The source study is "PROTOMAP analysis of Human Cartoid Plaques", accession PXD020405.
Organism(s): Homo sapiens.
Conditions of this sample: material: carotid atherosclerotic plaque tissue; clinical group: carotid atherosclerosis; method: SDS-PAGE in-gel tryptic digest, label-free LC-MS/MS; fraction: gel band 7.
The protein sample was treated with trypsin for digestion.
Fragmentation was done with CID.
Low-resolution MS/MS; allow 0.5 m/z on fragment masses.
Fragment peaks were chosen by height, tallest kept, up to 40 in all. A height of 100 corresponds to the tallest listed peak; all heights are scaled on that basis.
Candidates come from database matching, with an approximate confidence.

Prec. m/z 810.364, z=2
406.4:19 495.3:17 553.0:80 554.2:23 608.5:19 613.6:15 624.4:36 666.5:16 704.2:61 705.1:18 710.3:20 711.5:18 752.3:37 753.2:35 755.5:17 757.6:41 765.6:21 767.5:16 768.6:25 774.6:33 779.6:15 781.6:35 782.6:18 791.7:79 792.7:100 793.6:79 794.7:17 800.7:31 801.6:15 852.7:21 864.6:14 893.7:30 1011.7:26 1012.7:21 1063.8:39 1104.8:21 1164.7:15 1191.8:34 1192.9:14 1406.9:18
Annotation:
864.6	y7+
1011.7	y8+
704.2	y12++
752.3	y13++
495.3	b5+
608.5	b6+
755.5	b7+
800.7	parent-H2O++
1012.7	y8+ M+1
Proposed peptides:
  DPPANLFEDMDLNK at M+1 20%
  DPPANLFEDMDLN[Deamidated]K 15%